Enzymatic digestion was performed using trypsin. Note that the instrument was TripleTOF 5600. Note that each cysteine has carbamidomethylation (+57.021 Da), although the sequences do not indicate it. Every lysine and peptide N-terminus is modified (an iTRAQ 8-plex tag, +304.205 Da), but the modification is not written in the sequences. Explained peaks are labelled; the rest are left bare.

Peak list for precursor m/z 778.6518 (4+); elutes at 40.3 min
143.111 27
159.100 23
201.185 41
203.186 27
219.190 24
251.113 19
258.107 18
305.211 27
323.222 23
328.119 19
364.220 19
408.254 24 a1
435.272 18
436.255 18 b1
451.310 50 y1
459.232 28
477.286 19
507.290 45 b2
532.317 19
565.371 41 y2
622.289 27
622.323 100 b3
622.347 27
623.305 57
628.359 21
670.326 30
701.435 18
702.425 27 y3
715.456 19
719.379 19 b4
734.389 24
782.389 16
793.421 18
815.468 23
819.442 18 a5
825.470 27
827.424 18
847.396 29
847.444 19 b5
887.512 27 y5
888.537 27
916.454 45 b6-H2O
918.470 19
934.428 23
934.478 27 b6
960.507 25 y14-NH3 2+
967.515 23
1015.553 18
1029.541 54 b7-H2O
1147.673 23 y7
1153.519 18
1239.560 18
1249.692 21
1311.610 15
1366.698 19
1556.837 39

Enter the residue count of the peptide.
A total of 22 residues.

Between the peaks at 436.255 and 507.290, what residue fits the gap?
The observed gap, 71.035, agrees with the residue mass of alanine (A), 71.037.

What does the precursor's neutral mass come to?
Take the m/z, subtract 1.00728, multiply what remains by 4, and you get 3110.578 Da.

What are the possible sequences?
MADPQSIQESQNLSMFLANHNK
ID confidence: very strong

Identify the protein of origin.
Cytoplasmic FMR1-interacting protein (CYFIP1, M3WIC1), residues 198 to 219.

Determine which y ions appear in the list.
y1, y2, y3, y5 and y7.